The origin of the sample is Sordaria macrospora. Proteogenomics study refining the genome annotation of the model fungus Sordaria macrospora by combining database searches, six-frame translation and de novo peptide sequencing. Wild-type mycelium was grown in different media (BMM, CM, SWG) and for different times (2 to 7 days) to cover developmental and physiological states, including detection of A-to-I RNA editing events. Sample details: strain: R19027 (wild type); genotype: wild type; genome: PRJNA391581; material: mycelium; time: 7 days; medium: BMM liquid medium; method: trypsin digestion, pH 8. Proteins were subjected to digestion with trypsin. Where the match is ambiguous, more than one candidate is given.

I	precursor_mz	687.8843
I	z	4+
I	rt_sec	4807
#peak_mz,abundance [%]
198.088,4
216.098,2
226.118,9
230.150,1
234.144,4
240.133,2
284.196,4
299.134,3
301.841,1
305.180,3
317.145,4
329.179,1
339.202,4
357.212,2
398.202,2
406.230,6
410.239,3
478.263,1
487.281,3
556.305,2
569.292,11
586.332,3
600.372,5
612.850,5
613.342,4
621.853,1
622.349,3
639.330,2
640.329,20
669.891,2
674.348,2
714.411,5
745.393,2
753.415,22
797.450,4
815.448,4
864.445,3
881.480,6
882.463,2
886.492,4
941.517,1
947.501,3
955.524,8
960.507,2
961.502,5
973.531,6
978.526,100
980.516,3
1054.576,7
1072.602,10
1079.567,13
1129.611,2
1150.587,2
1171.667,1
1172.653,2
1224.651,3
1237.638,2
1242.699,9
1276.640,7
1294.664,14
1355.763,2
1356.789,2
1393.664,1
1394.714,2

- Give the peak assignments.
  234.144	y2
305.180	y3
406.230	y4
569.292	y5
640.329	y6
753.415	y7
881.480	y8
978.526	y9
1079.567	y10
1237.638	y12
1294.664	y13
230.150	b2
487.281	b5
600.372	b6
714.411	b7
815.448	b8
886.492	b9
973.531	b10
1072.602	b11
1171.667	b12
586.332	b12++
1242.699	b13
621.853	b13++
1355.763	b14
864.445	y8-NH3
960.507	y9-H2O
961.502	y9-NH3
1276.640	y13-H2O
639.330	y13-NH3++
745.393	y15-NH3++
797.450	b8-H2O
955.524	b10-H2O
478.263	b10-H2O++
1054.576	b11-H2O
612.850	b13-H2O++
613.342	b13-NH3++
669.891	b14-NH3++
198.088	int NT-H2O
216.098	int NT
226.118	int PQ
284.196	int VAL
317.145	int GSAT
329.179	int INT
339.202	int PQL
357.212	int ASVV
398.202	int ATPQ
410.239	int PQLA
674.348	int PQLAYT

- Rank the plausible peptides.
  TKGSIINTASVVALVGSATPQLAYTASK, 99%